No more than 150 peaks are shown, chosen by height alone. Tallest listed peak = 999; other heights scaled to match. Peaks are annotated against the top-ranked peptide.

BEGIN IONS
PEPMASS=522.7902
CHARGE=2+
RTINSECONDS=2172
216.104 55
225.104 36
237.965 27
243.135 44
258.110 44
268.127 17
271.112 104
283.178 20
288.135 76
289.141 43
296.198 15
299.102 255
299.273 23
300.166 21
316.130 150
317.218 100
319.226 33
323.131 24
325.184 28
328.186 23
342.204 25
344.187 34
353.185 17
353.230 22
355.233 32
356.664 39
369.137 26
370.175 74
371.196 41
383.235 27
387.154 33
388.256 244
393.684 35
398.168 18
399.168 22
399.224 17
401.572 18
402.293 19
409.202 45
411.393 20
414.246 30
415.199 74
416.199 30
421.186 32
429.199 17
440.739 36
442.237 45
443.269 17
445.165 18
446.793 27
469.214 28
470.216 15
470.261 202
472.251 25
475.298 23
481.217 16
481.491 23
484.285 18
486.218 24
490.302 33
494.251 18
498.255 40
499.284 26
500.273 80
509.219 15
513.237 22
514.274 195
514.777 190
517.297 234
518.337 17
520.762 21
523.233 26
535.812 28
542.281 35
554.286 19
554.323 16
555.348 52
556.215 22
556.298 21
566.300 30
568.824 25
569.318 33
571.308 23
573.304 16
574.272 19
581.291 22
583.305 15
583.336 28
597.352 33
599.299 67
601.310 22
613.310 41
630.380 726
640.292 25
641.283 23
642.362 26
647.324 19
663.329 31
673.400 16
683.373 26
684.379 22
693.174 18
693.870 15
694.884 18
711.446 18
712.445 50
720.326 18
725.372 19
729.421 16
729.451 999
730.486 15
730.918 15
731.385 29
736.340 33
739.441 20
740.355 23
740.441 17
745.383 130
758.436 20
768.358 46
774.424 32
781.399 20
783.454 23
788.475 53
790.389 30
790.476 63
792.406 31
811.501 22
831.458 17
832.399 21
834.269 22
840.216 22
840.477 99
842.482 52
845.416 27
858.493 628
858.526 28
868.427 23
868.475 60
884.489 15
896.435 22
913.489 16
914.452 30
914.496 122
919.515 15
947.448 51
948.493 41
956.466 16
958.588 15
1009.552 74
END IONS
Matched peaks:
- y3, 317.218
- y4, 388.256
- y5, 517.297
- y6, 630.380
- y7, 729.451
- y8, 858.493
- b2, 316.130
- b3, 415.199
- y5-H2O, 499.284
- y5-NH3, 500.273
- y7-H2O, 711.446
- y8-H2O, 840.477
- a2, 288.135
- precursor-NH3^2, 514.274
- IE internal, 243.135
- EAG internal, 258.110
- EVI internal, 342.204
- IEAG internal, 371.196
- b3+i, 416.199
- precursor-NH3^2+i, 514.777
Peptide matches:
1. WEVIEAGLK - 99%
Modified residues: none; Formula: C49H77N11O14; Error: +0.7 ppm; Bond coverage: 6 of 8; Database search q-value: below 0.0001; Protein: Methionine synthase (CCNA_02221, A0A0H3CA50); Observed mass: 1043.566 Da; Stretches of unproven order: G7-K9

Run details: The analysed material came from Caulobacter vibrioides NA1000. Sample details: strain: NA1000; material: whole cells. The digestion used trypsin. Data were collected on timsTOF Pro.